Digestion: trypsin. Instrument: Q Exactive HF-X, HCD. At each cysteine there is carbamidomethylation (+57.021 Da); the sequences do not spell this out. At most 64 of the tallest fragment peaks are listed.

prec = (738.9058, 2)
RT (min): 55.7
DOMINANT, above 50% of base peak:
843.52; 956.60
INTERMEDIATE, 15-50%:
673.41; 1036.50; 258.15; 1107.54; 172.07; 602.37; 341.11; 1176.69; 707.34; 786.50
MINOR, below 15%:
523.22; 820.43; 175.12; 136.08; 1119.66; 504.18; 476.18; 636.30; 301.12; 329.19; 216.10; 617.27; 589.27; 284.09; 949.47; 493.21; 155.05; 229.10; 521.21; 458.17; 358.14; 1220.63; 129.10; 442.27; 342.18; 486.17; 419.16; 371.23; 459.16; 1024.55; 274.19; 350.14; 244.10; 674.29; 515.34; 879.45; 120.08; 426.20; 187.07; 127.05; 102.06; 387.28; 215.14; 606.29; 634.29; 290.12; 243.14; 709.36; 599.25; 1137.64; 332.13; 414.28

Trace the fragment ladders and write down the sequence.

Given a precursor m/z of 738.9058 and a charge of 2+, the neutral mass equals 1475.797 Da.

y-ion series, C-terminus onward, starting at 19.018 (water plus a proton):
y1 175.12: +156.10 = R
y2 274.19: +99.07 = V
y3 387.28: +113.09 = L/I
y4 515.34: +128.06 = Q
y5 602.37: +87.03 = S
y6 673.41: +71.04 = A
y7 786.50: +113.09 = L/I
y8 843.52: +57.02 = G
y9 956.60: +113.08 = L/I
y10 1119.66: +163.06 = Y
y11 1176.69: +57.03 = G
Delta (MH+ - last y): 300.11 = tentatively H + Y, or N + W, order unknown

Take a proton (1.007) as the start and read the b series from the N-terminus:
b2 172.07: +171.06 = tentatively G + N, order unknown
b3 301.12: +129.05 = E
b4 358.14: +57.02 = G
b5 521.21: +163.07 = Y
b6 634.29: +113.08 = L/I

Combined: (171.06 Da)EGYLGLASQLVR. These steps give only the mass of each gap. Leu and Ile weigh the same, so both are written L.

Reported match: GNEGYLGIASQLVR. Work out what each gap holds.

GN weighs 171.064, for the gap of 171.06.
The peptide's calculated mass is 1475.773 Da.

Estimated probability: 98%
Ion assignments: [(102.06, "imm E"), (136.08, "imm Y"), (155.05, "b2-NH3"), (172.07, "b2"), (175.12, "y1"), (187.07, "int EG"), (216.10, "int SQ"), (244.10, "int NE"), (274.19, "y2"), (284.09, "b3-NH3"), (301.12, "b3"), (329.19, "int SQL"), (332.13, "int EGY-H2O"), (341.11, "b4-NH3"), (350.14, "int EGY"), (358.14, "b4"), (387.28, "y3"), (493.21, "a5"), (504.18, "b5-NH3"), (515.34, "y4"), (521.21, "b5"), (602.37, "y5"), (617.27, "b6-NH3"), (634.29, "b6"), (673.41, "y6"), (674.29, "b7-NH3"), (786.50, "y7"), (843.52, "y8"), (956.60, "y9"), (1119.66, "y10"), (1176.69, "y11")]
Likely also present: SGLLASEIALGCMR, 2+, precursor 739.39. Ions: b3 258.15, b4 371.23, b5 442.27, y4 523.22, y5 636.30, y6 707.34, y7 820.43, y8 949.47, y9 1036.50, y10 1107.54, y11 1220.63